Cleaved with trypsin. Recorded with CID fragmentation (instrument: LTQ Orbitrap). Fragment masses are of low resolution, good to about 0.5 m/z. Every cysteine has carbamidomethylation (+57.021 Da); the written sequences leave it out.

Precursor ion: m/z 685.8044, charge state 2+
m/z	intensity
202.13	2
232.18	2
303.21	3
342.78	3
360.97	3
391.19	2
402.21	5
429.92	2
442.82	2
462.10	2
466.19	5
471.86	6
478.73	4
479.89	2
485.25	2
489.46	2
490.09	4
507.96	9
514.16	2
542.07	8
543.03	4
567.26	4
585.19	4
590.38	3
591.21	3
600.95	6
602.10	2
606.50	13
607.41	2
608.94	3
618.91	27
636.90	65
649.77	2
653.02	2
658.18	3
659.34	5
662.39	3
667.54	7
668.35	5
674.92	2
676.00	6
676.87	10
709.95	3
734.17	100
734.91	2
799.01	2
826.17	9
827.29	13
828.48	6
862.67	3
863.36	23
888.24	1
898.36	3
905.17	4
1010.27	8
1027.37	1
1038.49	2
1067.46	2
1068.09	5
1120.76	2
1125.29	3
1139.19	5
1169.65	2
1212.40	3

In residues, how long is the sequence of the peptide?
The peptide is 13 residues long.

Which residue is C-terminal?
Residue: arginine (R).

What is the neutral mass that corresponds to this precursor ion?
1369.594 Da; that is (m/z − 1.00728) times 2.

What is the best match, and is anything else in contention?
SASDFEPGNYAGR
Confidence in the match: almost certain, 99%

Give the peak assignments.
342.78 [b4-H2O]; 360.97 [b4]; 466.19 [y4]; 490.09 [b5-H2O]; 507.96 [b5]; 606.50 [y11 2+]; 618.91 [b6-H2O]; 636.90 [b6 or y6]; 676.87 [p-H2O 2+]; 734.17 [y7]; 863.36 [y8]; 905.17 [b9]; 1010.27 [y9]; 1068.09 [b10]; 1125.29 [y10]; 1139.19 [b11]; 1212.40 [y11]

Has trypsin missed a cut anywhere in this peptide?
Missed sites: 0.

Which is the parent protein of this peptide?
Transketolase (C8U37_12017, A0A2T5ID67), residues 391 to 403.

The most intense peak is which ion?
m/z 734.17 represents y7, namely the last 7 residues (PGNYAGR), charge 1+.

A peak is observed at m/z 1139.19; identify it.
m/z 1139.19 is labelled b11, which refers to the first 11 residues (SASDFEPGNYA), charge 1+.